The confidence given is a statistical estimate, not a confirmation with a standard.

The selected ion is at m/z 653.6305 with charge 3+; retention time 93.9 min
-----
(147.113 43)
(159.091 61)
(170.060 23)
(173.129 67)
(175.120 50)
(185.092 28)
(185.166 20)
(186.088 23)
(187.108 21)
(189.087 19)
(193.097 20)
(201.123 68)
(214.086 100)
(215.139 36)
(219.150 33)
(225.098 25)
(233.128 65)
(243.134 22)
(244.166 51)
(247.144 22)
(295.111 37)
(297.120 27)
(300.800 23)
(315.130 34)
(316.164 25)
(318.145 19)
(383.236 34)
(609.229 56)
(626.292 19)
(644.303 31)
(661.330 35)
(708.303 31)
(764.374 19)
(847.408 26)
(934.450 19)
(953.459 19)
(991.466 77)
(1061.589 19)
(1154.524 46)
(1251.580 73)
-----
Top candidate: FM(+15.99)EGQVPYGSWYDHVK [0.99]
Mods: oxidation on M2 | Elemental formula: C91H123N21O26S | Calculated monoisotopic mass: 1957.8669 Da | Cleavages seen: 9 of 15 | Neutral mass: 1957.870 Da | Order not shown by the fragments: F1-M2, E3-Q5, G9-S10, Y12-D13, H14-V15
Annotated peaks:
| m/z | ion |
|---|---|
| 147.113 | y1 |
| 159.091 | Imm-W |
| 186.088 | internal-GQ |
| 295.111 | b2 |
| 297.120 | internal-EGQ-H2O |
| 315.130 | internal-EGQ |
| 318.145 | internal-PYG |
| 383.236 | y3 |
| 609.229 | b5 |
| 626.292 | y10^2+ |
| 644.303 | y5-NH3 |
| 661.330 | y5 |
| 708.303 | b6 |
| 847.408 | y6 |
| 991.466 | y8 |
| 1154.524 | y9 |
| 1251.580 | y10 |

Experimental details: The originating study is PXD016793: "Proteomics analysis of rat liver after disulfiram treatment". The sample material stems from Rattus norvegicus. Sample details: strain: Sprague-Dawley; material: liver; treatment: none (standard diet alone); dose: 0 mg/kg body weight; medium: standard diet; time: 12 weeks. Proteins were digested with trypsin. For these measurements the instrument was Q Exactive and fragmentation was done by HCD.